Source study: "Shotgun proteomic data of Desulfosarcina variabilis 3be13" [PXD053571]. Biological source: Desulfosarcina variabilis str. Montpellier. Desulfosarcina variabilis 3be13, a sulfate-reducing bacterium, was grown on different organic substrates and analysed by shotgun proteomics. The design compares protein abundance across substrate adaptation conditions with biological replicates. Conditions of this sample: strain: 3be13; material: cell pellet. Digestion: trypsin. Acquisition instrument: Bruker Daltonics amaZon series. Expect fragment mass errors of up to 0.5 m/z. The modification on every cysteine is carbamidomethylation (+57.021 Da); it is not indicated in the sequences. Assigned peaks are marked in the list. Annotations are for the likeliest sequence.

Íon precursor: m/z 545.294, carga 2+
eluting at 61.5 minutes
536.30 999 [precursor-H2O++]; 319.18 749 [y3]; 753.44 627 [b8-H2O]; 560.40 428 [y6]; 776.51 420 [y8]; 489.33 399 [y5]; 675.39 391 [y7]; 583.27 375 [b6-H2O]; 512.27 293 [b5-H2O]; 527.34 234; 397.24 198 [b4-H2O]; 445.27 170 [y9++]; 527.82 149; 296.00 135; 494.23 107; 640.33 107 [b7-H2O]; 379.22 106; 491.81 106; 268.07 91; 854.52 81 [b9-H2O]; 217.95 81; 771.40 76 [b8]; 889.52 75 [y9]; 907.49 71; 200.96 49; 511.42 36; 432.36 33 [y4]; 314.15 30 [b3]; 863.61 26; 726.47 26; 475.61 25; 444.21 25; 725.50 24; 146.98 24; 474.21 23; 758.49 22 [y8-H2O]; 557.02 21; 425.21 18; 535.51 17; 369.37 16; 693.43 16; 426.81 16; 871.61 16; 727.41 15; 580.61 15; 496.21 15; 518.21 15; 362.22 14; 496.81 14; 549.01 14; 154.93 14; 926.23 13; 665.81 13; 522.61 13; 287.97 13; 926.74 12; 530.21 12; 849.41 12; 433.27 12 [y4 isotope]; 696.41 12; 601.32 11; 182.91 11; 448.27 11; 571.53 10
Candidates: {"EAITDAGITAK": "confident"}
Modifications: none
Theoretical neutral mass: 1088.5714 Da
Explained intensity: 76%
From protein: propanoyl-CoA C-acyltransferase (DSCO28_67860, A0A5K8A1T2)
Observed mass: 1088.573 Da
Stretches of unproven order: E1-A2, T9-K11